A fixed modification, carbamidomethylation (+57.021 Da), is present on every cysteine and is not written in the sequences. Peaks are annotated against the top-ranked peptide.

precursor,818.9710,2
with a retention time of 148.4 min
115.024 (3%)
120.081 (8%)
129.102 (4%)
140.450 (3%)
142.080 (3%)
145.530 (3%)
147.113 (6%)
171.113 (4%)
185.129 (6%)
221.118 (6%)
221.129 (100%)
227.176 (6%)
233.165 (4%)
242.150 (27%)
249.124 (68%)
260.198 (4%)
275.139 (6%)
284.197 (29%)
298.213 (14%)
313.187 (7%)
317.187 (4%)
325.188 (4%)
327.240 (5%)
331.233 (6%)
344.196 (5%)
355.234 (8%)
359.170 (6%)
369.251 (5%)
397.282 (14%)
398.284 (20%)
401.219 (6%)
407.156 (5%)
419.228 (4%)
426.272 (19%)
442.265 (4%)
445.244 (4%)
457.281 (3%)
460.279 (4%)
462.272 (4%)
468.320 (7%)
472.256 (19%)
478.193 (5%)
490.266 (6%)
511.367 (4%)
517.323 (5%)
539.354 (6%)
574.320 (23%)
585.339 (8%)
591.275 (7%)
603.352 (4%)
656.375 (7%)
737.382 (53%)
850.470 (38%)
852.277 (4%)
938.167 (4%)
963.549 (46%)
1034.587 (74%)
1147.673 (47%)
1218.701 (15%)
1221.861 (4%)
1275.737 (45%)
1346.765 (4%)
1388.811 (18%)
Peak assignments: 147.113: y1+ +K, 260.198: y2+ +L, 331.233: y3+ +A, 460.279: y4+ +E, 574.320: y5+ +N, 737.382: y6+ +Y, 850.470: y7+ +I, 963.549: y8+ +L, 1034.587: y9+ +A, 1147.673: y10+ +L, 1218.701: y11+ +A, 1275.737: y12+ +G, 1388.811: y13+ +L, 249.124: b2+ +TF, 419.228: b4+ +LG, 490.266: b5+ +A, 603.352: b6+ +L, 129.102: y1-H2O+, 442.265: y4-H2O+, 344.196: b3-H2O+, 401.219: b4-H2O+, 472.256: b5-H2O+, 585.339: b6-H2O+, 656.375: b7-H2O+, 221.129: a2+, 462.272: a5+, 171.113: int LG, 185.129: int AL, 227.176: int LI, 242.150: int LGA, 298.213: int LAL, 313.187: int GALA, 355.234: int LGAL, 369.251: int ALAL, 407.156: int YNE, 478.193: int YNEA, 120.081: Imm-F
Proposed peptides:
1. TFLGALALIYNEALK (99%)
PTMs: none; Theoretical neutral mass: 1635.9236 Da; Precursor mass error: +2.4 ppm; Intensity explained: 80%; Cleavages seen: 13 of 14; Organism: Homo sapiens; Precursor neutral mass: 1635.927 Da; Order taken from the database: T1-F2

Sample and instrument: Sample origin: Homo sapiens. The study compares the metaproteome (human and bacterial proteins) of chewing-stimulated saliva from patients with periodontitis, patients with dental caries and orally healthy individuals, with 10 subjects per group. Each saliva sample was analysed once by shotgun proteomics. Sample details: material: stimulated saliva; extract: LysC and trypsin digest; method: nano-LC C18 reversed phase, Q Exactive HF, top12 DDA HCD. Fragmentation by HCD.